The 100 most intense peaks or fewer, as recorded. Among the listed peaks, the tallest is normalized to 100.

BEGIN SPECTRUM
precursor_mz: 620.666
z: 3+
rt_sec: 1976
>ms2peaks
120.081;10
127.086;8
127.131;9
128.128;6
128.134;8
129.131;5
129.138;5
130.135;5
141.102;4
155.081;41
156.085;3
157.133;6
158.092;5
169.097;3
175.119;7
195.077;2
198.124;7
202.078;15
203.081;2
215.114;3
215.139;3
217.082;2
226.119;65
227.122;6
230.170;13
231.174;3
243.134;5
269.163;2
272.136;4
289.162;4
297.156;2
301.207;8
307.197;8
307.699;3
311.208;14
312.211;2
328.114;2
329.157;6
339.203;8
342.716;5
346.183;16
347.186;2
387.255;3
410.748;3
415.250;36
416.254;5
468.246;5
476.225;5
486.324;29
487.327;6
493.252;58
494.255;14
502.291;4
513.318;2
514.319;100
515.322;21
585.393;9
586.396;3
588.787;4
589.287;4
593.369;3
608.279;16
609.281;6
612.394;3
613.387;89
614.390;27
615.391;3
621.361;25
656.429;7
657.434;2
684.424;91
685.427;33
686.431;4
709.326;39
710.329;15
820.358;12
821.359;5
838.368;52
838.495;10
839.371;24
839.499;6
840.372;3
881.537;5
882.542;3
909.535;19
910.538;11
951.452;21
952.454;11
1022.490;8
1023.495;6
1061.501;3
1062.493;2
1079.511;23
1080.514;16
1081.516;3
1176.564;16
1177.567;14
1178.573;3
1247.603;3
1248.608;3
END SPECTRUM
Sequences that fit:
1. [TMT6plex]-ANVVAPGAIETDFGGGR | 99%
Chemical formula: C78[13C]4H131N22[15N]O26; Theoretical neutral mass: 1858.9740 Da; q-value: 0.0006; Precursor neutral mass: 1858.976 Da; Order not shown by the fragments: none
What each peak is: 514.319 [b3+], 684.424 [b5+], 613.387 [b4+], 226.119 [int. APG], 493.252 [y5+], 838.368 [y8+], 155.081 [int. PG], 709.326 [y7+], 415.250 [b2+], 685.427 [b5+ iso1], 486.324 [a3+], 614.390 [b4+ iso1], 839.371 [y8+ iso1], 1079.511 [y11+], 515.322 [b3+ iso1], 951.452 [y9+], 909.535 [b8+], 608.279 [y6+], 1176.564 [y12+], 346.183 [y4+], 1080.514 [y11+ iso1], 710.329 [y7+ iso1], 1177.567 [y12+ iso1], 494.255 [y5+ iso1], 230.170 [intact tag], 820.358 [y8-H2O+], 952.454 [y9+ iso1], 910.538 [b8+ iso1], 838.495 [b7+], 120.081 [imm F], 585.393 [a4+], 127.131 [reporter], 1022.490 [y10+], 301.207 [b1+], 339.203 [int. PGAI], 128.134 [reporter], 127.086 [int. PG-CO], 175.119 [y1+], 656.429 [a5+], 839.499 [b7+ iso1], 128.128 [reporter], 487.327 [a3+ iso1], 227.122 [int. APG iso1], 1023.495 [y10+ iso1], 329.157 [y4-NH3+], 609.281 [y6+ iso1], 129.131 [reporter], 243.134 [int. IE], 881.537 [a8+], 158.092 [y1-NH3+], 821.359 [y8-H2O+ iso1], 416.254 [b2+ iso1], 130.135 [reporter], 468.246 [int. PGAIE], 476.225 [y9++], 129.138 [reporter], 588.787 [y12++], 589.287 [y12++ iso1], 289.162 [y3+], 272.136 [y3-NH3+], 686.431 [b5+ iso2], 141.102 [int. AP-CO], 215.139 [int. IE-CO], 840.372 [y8+ iso2], 215.114 [y2-NH3+], 156.085 [int. PG iso1], 1248.608 [y13+ iso1], 586.396 [a4+ iso1], 387.255 [a2+], 882.542 [a8+ iso1], 1081.516 [y11+ iso2], 231.174 [intact tag iso1], 169.097 [int. AP], 1178.573 [y12+ iso2], 1061.501 [y11-H2O+], 615.391 [b4+ iso2], 1247.603 [y13+], 297.156 [int. APGA], 347.186 [y4+ iso1], 657.434 [a5+ iso1], 217.082 [int. TD]

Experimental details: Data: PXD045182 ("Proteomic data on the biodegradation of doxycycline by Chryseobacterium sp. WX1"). Organism: Chryseobacterium sp. P567. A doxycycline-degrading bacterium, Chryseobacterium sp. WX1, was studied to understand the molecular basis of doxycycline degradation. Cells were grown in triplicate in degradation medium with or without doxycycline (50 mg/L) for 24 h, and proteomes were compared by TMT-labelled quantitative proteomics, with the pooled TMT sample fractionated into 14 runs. The sample: strain: WX1; material: cells; time: 24 h; medium: doxycycline degradation medium. The protein sample was treated with trypsin for digestion. Mass spectrometer Orbitrap Exploris 480, fragmentation HCD.